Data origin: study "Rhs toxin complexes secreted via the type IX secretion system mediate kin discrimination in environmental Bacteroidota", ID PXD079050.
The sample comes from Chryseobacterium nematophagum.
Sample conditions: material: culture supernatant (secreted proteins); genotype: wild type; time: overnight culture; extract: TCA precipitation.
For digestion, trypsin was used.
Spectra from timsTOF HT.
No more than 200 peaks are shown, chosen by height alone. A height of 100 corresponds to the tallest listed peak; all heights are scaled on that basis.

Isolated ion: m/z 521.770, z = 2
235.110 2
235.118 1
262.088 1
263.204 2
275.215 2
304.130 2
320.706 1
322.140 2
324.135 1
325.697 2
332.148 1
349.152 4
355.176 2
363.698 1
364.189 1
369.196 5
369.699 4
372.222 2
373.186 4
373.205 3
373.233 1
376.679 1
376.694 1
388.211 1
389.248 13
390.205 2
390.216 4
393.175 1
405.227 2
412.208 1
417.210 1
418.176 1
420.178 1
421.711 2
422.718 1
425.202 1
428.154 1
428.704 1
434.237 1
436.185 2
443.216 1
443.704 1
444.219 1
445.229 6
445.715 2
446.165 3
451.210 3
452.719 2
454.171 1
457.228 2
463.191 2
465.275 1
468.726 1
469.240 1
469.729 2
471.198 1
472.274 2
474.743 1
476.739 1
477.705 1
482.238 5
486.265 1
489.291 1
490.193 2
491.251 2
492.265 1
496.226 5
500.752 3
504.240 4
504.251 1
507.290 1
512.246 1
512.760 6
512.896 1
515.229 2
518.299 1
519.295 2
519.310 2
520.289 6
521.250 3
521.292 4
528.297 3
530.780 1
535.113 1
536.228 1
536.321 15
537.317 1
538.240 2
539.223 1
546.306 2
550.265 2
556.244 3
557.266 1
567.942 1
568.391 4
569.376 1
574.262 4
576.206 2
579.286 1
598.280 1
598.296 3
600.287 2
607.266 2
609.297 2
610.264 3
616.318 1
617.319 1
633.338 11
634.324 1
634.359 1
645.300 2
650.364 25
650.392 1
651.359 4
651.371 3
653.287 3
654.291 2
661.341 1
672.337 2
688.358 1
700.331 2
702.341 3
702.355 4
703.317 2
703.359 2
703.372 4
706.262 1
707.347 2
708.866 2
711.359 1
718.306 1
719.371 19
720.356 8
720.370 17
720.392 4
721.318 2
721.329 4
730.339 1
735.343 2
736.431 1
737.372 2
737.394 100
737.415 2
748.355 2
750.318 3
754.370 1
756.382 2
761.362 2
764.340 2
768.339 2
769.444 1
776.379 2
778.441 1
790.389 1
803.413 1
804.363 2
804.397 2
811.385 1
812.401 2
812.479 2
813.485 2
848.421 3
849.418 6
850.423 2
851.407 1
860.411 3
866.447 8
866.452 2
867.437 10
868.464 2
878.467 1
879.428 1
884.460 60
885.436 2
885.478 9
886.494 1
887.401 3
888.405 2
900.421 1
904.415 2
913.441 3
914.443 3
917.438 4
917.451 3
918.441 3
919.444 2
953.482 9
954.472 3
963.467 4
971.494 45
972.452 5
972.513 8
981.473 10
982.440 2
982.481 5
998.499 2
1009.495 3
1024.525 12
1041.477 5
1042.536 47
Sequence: ASFSNFNKK
Certainty: 0.99
Could also be: -
Mods: none
Elemental formula: C47H71N13O14
Calculated mass: 1041.5243 Da
Explained intensity: 54%
Bonds covered: 7 of 8
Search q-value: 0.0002
Measured neutral mass: 1041.525 Da
Order not shown by the fragments: none
Assignments: 235.110 -> int. SF; 304.130 -> int. SFS-H2O; 322.140 -> int. SFS; 349.152 -> int. FSN; 369.196 -> y6²⁺; 369.699 -> y6²⁺+i; 372.222 -> y3-NH3; 389.248 -> y3; 390.216 -> int. FNK; 393.175 -> b4; 436.185 -> int. SFSN; 463.191 -> int. SNFN; 490.193 -> b5-NH3; 512.760 -> precursor-H2O²⁺; 519.295 -> y4-NH3; 536.321 -> y4; 633.338 -> y5-NH3; 650.364 -> y5; 651.371 -> y5+i; 719.371 -> y6-H2O; 720.356 -> y6-NH3; 720.370 -> y6-H2O+i; 737.394 -> y6; 750.318 -> b7-H2O; 768.339 -> b7; 866.447 -> y7-H2O; 867.437 -> y7-NH3; 884.460 -> y7; 953.482 -> y8-H2O; 954.472 -> y8-NH3; 971.494 -> y8; 1042.536 -> precursor